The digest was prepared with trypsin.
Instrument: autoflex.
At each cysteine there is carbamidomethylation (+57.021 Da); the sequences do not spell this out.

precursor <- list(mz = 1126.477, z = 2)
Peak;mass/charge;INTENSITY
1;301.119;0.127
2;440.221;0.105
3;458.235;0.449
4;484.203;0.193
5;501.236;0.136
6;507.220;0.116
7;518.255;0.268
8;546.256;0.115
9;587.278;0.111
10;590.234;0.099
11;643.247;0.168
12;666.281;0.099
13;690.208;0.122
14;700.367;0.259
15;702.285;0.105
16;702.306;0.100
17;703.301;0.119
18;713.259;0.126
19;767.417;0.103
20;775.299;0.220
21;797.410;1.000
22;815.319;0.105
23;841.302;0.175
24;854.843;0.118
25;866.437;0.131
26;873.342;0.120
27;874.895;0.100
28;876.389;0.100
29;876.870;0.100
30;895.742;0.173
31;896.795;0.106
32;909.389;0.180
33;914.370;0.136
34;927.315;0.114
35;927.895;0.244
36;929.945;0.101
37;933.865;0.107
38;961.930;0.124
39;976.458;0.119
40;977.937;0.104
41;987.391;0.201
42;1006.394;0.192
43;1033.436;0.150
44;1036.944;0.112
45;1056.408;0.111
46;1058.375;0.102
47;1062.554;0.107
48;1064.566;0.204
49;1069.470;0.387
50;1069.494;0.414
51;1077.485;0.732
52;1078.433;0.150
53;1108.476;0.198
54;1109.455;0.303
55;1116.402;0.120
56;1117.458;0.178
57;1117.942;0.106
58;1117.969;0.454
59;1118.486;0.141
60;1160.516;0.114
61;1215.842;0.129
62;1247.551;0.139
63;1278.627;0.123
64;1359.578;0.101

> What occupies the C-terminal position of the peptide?
K = lysine.

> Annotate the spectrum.
y4	458.235
y5 +E	587.278
y6 +L	700.367
y7 +P	797.410
y10 +PVS(ph)	1160.516
y11 +S	1247.551
y18^2+	1033.436
b5	501.236
b7 +CN	775.299
y4-18	440.221
y8-98	866.437
y10-98	1062.554
y12-98	1278.627
y12-17	1359.578
y17-98^2+	927.895
b5-17	484.203
b6-18	643.247
b9-18	987.391
prec-98^2+	1077.485
prec-18^2+	1117.458
prec-17^2+	1117.969
int(PVS(ph)PLE)	703.301

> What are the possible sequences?
EGLSNCNTESPVS(ph)PLESHSK [near certain]

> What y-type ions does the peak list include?
y4, y5, y6, y7, y10, y11 and y18.

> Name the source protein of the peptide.
Activating transcription factor 7-interacting protein 2 (ATF7IP2, Q5U623), residues 509 to 528.

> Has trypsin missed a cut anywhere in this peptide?
There are none.